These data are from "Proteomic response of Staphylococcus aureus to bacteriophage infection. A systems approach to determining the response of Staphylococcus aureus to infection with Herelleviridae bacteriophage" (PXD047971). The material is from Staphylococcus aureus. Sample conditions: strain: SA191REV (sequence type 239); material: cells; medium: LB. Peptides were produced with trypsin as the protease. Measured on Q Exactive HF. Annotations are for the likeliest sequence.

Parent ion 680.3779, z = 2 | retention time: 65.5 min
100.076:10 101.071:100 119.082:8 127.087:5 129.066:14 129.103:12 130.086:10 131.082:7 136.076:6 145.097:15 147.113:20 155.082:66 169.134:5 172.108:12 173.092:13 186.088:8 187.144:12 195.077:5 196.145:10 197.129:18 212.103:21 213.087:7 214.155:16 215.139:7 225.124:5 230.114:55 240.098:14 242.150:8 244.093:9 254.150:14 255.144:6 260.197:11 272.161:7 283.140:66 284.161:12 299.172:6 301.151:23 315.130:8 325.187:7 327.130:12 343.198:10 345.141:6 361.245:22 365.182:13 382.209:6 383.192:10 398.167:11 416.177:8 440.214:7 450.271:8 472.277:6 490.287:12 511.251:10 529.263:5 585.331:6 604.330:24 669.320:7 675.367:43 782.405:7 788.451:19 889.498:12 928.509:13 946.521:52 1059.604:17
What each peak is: {"imm(Q)": 101.071, "y1-H2O": 129.103, "y1-NH3": 130.086, "a2": 145.097, "y1": 147.113, "b2-H2O": 155.082, "b2": 173.092, "int AN": 186.088, "int TI-CO": 187.144, "int TI-H2O": 197.129, "int TQ-H2O": 212.103, "int QL-CO": 214.155, "int TI": 215.139, "int TQ": 230.114, "int QL": 242.150, "int NE": 244.093, "int LGT-H2O": 254.150, "y2": 260.197, "int LGT": 272.161, "b3-H2O": 283.140, "int QLG": 299.172, "b3": 301.151, "int ANE": 315.130, "int TQL-H2O": 325.187, "int NET-H2O": 327.130, "int TQL": 343.198, "int NET": 345.141, "y3": 361.245, "int ANET": 416.177, "y4-H2O": 472.277, "y4": 490.287, "y11-H2O++": 585.331, "y5": 604.330, "y6": 675.367, "y7": 788.451, "y8": 889.498, "y9-H2O": 928.509, "y9": 946.521, "y10": 1059.604}
Peptide candidates: {"ATQLGTIANETIK": "99%"}
Modifications: none | Mass error: +0.5 ppm | Explained intensity: 79% | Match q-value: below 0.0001 | Stretches of unproven order: A1-T2